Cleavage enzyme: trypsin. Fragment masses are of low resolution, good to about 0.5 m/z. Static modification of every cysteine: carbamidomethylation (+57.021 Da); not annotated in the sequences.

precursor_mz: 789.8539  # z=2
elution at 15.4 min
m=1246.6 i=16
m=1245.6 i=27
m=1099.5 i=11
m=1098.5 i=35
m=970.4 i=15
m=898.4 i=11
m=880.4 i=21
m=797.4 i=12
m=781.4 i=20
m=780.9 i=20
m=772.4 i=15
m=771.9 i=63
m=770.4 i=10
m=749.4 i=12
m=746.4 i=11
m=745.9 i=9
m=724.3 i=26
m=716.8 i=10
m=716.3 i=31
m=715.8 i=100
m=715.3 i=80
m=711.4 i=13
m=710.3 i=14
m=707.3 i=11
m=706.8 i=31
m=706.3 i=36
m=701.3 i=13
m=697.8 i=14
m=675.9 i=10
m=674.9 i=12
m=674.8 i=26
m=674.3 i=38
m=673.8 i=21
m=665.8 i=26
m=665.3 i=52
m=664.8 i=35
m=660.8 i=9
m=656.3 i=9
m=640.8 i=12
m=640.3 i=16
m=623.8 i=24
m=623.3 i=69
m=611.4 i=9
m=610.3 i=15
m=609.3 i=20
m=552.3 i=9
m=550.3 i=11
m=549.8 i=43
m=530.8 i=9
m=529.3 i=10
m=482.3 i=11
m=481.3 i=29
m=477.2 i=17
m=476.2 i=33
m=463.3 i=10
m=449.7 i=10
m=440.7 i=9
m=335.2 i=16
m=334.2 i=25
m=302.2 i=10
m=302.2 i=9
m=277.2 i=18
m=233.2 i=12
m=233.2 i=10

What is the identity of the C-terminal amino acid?
Leucine or isoleucine, L/I.

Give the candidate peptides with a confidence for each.
NHADGGASSTAEFTTL (very high)

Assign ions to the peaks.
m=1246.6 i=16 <b13 M+1>
m=1245.6 i=27 <b13>
m=1099.5 i=11 <b12 M+1>
m=1098.5 i=35 <b12>
m=970.4 i=15 <unknown>
m=898.4 i=11 <b10>
m=880.4 i=21 <b10-H2O>
m=797.4 i=12 <b9>
m=781.4 i=20 <unknown>
m=780.9 i=20 <prec-H2O²⁺>
m=772.4 i=15 <unknown>
m=771.9 i=63 <unknown>
m=770.4 i=10 <unknown>
m=749.4 i=12 <unknown>
m=746.4 i=11 <unknown>
m=745.9 i=9 <unknown>
m=724.3 i=26 <unknown>
m=716.8 i=10 <unknown>
m=716.3 i=31 <unknown>
m=715.8 i=100 <unknown>
m=715.3 i=80 <unknown>
m=711.4 i=13 <unknown>
m=710.3 i=14 <b8>
m=707.3 i=11 <unknown>
m=706.8 i=31 <unknown>
m=706.3 i=36 <unknown>
m=701.3 i=13 <unknown>
m=697.8 i=14 <unknown>
m=675.9 i=10 <unknown>
m=674.9 i=12 <unknown>
m=674.8 i=26 <unknown>
m=674.3 i=38 <unknown>
m=673.8 i=21 <unknown>
m=665.8 i=26 <unknown>
m=665.3 i=52 <unknown>
m=664.8 i=35 <unknown>
m=660.8 i=9 <unknown>
m=656.3 i=9 <unknown>
m=640.8 i=12 <unknown>
m=640.3 i=16 <unknown>
m=623.8 i=24 <unknown>
m=623.3 i=69 <b7>
m=611.4 i=9 <unknown>
m=610.3 i=15 <y5>
m=609.3 i=20 <unknown>
m=552.3 i=9 <b6>
m=550.3 i=11 <unknown>
m=549.8 i=43 <b12²⁺>
m=530.8 i=9 <unknown>
m=529.3 i=10 <unknown>
m=482.3 i=11 <y4 M+1>
m=481.3 i=29 <y4>
m=477.2 i=17 <unknown>
m=476.2 i=33 <unknown>
m=463.3 i=10 <y4-H2O>
m=449.7 i=10 <unknown>
m=440.7 i=9 <unknown>
m=335.2 i=16 <unknown>
m=334.2 i=25 <y3>
m=302.2 i=10 <unknown>
m=302.2 i=9 <unknown>
m=277.2 i=18 <unknown>
m=233.2 i=12 <y2>
m=233.2 i=10 <unknown>